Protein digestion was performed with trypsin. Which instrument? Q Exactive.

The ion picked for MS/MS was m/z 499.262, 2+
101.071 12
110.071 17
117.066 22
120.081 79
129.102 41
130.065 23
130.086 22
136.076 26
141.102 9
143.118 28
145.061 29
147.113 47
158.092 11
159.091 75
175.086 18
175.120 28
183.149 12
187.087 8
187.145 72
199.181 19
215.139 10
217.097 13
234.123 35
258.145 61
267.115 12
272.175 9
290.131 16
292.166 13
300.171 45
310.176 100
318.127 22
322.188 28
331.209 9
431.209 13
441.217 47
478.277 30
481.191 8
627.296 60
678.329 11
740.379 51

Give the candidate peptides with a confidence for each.
SGLLWMYK, probability 0.99

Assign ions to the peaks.
147.113 = y1, 310.176 = y2, 441.217 = y3, 627.296 = y4, 740.379 = y5, 145.061 = b2, 258.145 = b3, 129.102 = y1-H2O, 130.086 = y1-NH3, 292.166 = y2-H2O, 117.066 = a2, 272.175 = LW-CO internal, 290.131 = WM-CO internal, 300.171 = LW internal, 318.127 = WM internal, 431.209 = LWM internal, 481.191 = WMY internal, 136.076 = immonium Y, 159.091 = immonium W

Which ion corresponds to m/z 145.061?
The signal at m/z 145.061 is annotated b2: the first 2 residues (SG), charge 1+.

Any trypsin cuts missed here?
Zero missed sites.

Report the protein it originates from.
NADH dehydrogenase-like protein YutJ (yutJ, O32117), residues 344 to 351.